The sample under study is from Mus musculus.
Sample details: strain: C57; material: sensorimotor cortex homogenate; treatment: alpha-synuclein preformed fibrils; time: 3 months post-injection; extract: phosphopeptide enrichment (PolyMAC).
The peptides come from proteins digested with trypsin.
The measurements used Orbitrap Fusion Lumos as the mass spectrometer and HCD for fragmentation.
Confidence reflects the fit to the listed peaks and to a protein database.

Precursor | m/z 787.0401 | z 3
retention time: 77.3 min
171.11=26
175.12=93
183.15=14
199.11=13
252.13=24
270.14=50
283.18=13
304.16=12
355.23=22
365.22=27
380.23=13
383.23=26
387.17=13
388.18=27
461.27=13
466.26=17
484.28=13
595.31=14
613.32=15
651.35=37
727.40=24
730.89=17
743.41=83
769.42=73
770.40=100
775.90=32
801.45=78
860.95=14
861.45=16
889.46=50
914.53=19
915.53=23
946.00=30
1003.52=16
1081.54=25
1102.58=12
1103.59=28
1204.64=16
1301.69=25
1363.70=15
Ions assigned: 175.12 (y1), 252.13 (internal-TPA-H2O), 270.14 (internal-TPA), 383.23 (internal-TPAL), 775.90 (y15++), 860.95 (y17++), 861.45 (y17++ iso1), 889.46 (y18++), 946.00 (y19++), 1003.52 (y20++)
Interpretation: S[+79.9663]WDLGGISAPRPTPALGPGC[+57.0215]NR
Reliability: 0.90
Mods: phosphorylation on S1 and carbamidomethylation on C20
Chemical formula: C98H156N31O33PS
Calculated monoisotopic mass: 2358.0940 Da
Mass error: +1.9 ppm
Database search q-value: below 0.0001
Organism: Mus musculus
Residues whose order the peaks leave open: S1-W2, G6-I7, S8-N21